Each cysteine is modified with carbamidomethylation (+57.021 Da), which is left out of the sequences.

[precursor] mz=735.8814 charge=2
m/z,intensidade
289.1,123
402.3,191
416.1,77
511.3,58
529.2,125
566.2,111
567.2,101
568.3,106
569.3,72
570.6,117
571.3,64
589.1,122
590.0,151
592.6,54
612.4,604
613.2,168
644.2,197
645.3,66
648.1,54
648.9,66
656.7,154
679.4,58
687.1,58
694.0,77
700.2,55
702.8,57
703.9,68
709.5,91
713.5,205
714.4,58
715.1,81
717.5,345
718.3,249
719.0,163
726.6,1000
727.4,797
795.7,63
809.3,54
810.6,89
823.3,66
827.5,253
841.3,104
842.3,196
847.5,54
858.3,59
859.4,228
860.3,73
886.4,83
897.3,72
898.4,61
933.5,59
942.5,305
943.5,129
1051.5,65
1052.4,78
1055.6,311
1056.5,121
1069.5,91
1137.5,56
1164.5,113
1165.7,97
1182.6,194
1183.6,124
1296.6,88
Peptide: ASAGELDNTPIINR, 0.99
Chemical formula: C61H103N19O23
Theoretical neutral mass: 1469.7474 Da
Bond coverage: 8 of 13
Source protein: oligopeptidase A (KP509_01G058200, A0A8T2VLL0)
Interpreted peaks: 289.1 = y2, 402.3 = y3, 612.4 = y5, 713.5 = y6, 827.5 = y7, 942.5 = y8, 1055.6 = y9, 416.1 = b5, 529.2 = b6, 644.2 = b7, 859.4 = b9, 1069.5 = b11, 1182.6 = b12, 1296.6 = b13, 511.3 = b6-H2O, 841.3 = b9-H2O, 842.3 = b9-NH3, 1051.5 = b11-H2O, 1052.4 = b11-NH3, 1164.5 = b12-H2O, 726.6 = p-H2O^2+, 613.2 = y5 iso1, 645.3 = b7 iso1, 714.4 = y6 iso1, 860.3 = b9 iso1, 943.5 = y8 iso1, 1056.5 = y9 iso1, 1165.7 = b12-H2O iso1, 1183.6 = b12 iso1

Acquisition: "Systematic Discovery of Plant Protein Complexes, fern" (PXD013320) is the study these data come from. Species sampled: Ceratopteris richardii. Conditions of this sample: run type: fraction series; material: frond extract; extract: native extract, size exclusion chromatography. The enzyme used for digestion was trypsin. Acquisition was done on Orbitrap Fusion. Fragment m/z values are accurate only to about 0.5.